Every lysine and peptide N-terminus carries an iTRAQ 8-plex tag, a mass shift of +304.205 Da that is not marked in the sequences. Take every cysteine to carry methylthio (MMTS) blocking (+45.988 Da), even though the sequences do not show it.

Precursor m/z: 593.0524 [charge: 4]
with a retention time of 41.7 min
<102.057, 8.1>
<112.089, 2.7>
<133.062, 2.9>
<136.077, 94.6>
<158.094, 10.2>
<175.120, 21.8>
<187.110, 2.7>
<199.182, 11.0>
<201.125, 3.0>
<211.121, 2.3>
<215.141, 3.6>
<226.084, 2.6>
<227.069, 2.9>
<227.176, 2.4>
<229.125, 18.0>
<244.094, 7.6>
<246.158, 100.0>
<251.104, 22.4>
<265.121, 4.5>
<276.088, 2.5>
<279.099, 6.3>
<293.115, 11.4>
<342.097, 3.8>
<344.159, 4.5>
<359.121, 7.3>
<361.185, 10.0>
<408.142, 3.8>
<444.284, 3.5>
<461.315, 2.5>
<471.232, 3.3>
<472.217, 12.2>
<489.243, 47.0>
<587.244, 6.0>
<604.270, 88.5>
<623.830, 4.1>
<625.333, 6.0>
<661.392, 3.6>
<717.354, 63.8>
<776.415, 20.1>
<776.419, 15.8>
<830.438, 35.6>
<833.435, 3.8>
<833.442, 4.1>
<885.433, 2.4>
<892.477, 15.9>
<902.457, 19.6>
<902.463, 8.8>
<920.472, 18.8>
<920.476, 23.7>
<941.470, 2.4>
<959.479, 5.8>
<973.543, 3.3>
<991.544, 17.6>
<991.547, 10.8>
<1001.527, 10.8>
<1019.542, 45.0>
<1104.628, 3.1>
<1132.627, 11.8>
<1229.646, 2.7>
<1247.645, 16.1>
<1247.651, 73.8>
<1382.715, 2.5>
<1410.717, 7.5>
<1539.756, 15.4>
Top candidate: RAEDGSVIDYELIDQDAR
P(correct): 0.99
Chemical formula: C93[13C]7H161N28[15N]O37
Calculated monoisotopic mass: 2368.1813 Da
Share of listed intensity explained: 84%
Source protein: Annexin A2 (ANXA2, P07355)
Protein positions: 179-196
Organism: Homo sapiens
Precursor neutral mass: 2368.180 Da
Fragment assignments: imm E (102.06) | imm Y (136.08) | y(1)-NH3 (158.09) | y(1) (175.12) | internal LI-CO (199.18) | internal LI (227.18) | internal DQ (244.09) | y(2) (246.16) | internal DY-CO (251.10) | internal YE-CO (265.12) | internal DY (279.10) | internal YE (293.12) | y(3)-NH3 (344.16) | internal DQD (359.12) | y(3) (361.19) | internal DYE (408.14) | b(1) (461.32) | y(4)-H2O (471.23) | y(4)-NH3 (472.22) | y(4) (489.24) | y(5)-NH3 (587.24) | y(5) (604.27) | b(3) (661.39) | y(6) (717.35) | b(4) (776.42) | y(7) (830.44) | b(5) (833.44) | a(6) (892.48) | b(6)-H2O (902.46) | b(6) (920.48) | y(8)-H2O (941.47) | y(8) (959.48) | a(7) (991.55) | b(7)-H2O (1001.53) | b(7) (1019.54) | a(8) (1104.63) | b(8) (1132.63) | b(9)-H2O (1229.65) | b(9) (1247.65) | a(10) (1382.72) | b(10) (1410.72) | b(11) (1539.76)

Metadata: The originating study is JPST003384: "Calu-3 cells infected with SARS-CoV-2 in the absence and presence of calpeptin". The biological source of the sample is Homo sapiens. Sample conditions: strain: Calu-3; material: cells. Digested with trypsin. The instrument used was TripleTOF 5600.